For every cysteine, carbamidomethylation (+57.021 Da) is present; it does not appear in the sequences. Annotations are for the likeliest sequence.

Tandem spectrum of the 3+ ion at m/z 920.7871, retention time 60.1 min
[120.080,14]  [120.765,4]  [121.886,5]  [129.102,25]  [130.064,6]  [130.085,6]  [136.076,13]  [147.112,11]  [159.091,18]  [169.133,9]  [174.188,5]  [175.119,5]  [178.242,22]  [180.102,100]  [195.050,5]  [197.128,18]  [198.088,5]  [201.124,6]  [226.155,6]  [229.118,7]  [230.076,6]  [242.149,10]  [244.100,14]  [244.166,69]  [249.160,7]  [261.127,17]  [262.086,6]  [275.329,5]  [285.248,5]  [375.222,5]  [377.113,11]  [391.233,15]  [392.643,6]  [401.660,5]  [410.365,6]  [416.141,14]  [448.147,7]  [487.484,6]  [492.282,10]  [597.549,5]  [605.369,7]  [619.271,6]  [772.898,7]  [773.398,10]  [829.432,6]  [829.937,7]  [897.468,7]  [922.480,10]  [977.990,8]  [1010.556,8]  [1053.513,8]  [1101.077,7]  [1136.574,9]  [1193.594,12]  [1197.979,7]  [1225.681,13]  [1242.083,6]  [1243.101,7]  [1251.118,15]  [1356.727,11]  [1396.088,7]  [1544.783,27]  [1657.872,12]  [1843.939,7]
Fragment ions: 147.112: y1 +K | 244.166: y2 +P | 391.233: y3 +F | 492.282: y4 +T | 605.369: y5 +L | 897.468: y7 +EY | 1010.556: y8 +L | 1225.681: y10 +SK | 1356.727: y11 +M | 1544.783: y13 +GM | 772.898: y13²⁺ | 1657.872: y14 +L | 829.432: y14²⁺ | 1843.939: y15 +W | 922.480: y15²⁺ | 1193.594: y20²⁺ | 261.127: b2 +LM(+15.99) | 129.102: y1-H2O | 130.085: y1-NH3 | 226.155: y2-H2O | 977.990: y16-NH3²⁺ | 197.128: b2-CH4SO | 201.124: internal-DL-CO | 229.118: internal-DL | 230.076: internal-ND | 242.149: internal-LQ | 262.086: internal-M(+15.99)N | 377.113: internal-M(+15.99)ND | 416.141: internal-NDAD | 448.147: internal-M(+15.99)NDA | 120.080: immonium F | 136.076: immonium Y | 159.091: immonium W | 773.398: y13²⁺ M+1 | 829.937: y14²⁺ M+1
Sequence: LM(+15.99)NDADLQWLGMMSKLEYLTFPK
Confidence: 99%
Calculated monoisotopic mass: 2759.3373 Da
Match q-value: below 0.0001
Source protein: Uncharacterized protein (CUB97_08005, A0A2D3M5J7)
Species: Prevotella intermedia
Precursor neutral mass: 2759.339 Da

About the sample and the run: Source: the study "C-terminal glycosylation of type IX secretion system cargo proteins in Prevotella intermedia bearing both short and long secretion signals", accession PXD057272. Species sampled: Prevotella intermedia ATCC 25611 = DSM 20706. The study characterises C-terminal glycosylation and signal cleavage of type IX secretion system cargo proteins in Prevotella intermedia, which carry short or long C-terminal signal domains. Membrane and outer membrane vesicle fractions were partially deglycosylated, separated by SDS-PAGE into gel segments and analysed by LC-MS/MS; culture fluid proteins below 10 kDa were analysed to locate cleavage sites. Sample details: strain: ATCC 25611; medium: brain-heart infusion and tryptic soy broth with hemin, vitamin K and cysteine; time: 24 h growth. Proteins were proteolysed with trypsin. The peptides were measured on Orbitrap Fusion Lumos.